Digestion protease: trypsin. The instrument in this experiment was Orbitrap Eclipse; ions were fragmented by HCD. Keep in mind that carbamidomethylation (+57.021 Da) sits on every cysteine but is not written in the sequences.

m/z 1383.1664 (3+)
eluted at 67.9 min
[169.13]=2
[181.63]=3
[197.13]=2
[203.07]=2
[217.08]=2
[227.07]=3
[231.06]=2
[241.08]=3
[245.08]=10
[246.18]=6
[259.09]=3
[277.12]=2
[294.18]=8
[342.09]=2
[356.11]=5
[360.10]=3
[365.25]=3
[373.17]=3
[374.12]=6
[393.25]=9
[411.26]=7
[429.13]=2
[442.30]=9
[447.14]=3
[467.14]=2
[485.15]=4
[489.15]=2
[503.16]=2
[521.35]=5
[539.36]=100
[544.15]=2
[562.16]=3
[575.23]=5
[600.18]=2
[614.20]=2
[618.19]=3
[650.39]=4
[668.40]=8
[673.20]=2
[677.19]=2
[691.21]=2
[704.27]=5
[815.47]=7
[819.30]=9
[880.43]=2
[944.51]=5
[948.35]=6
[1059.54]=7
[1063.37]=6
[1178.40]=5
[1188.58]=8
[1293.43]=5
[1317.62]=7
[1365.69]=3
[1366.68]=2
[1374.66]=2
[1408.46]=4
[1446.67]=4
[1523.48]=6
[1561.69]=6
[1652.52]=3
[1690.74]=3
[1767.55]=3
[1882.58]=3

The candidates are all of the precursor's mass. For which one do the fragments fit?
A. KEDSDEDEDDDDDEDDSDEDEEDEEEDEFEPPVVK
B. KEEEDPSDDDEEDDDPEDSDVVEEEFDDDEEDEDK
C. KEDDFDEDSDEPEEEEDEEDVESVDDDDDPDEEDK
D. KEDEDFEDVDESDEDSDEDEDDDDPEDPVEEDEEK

A - KEDSDEDEDDDDDEDDSDEDEEDEEEDEFEPPVVK. The counts of b and y ions that match are 25 for A, 0 for B, 1 for C and 1 for D.

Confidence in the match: 99%
Assigned peaks: y2 (246.18) | y4 (442.30) | y5 (539.36) | y6 (668.40) | y7 (815.47) | y8 (944.51) | y9 (1059.54) | y10 (1188.58) | y11 (1317.62) | y12 (1446.67) | y13 (1561.69) | y14 (1690.74) | b3 (373.17) | b5 (575.23) | b6 (704.27) | b7 (819.30) | b8 (948.35) | b9 (1063.37) | b10 (1178.40) | b11 (1293.43) | b12 (1408.46) | b13 (1523.48) | b14 (1652.52) | b15 (1767.55) | b16 (1882.58) | y6-18 (650.39) | internal-PV-28 (169.13) | internal-PV (197.13) | internal-DS (203.07) | internal-ED-28 (217.08) | internal-ED-18 (227.07) | internal-DD (231.06) | internal-EE-18 (241.08) | internal-ED (245.08) | internal-EE (259.09) | internal-EF (277.12) | internal-PPV (294.18) | internal-DED-18 (342.09) | internal-EDE-18 (356.11) | internal-DED (360.10) | internal-EDE (374.12) | internal-PPVV (393.25) | internal-EDSD (447.14) | internal-DEDE (489.15) | internal-EDEE (503.16)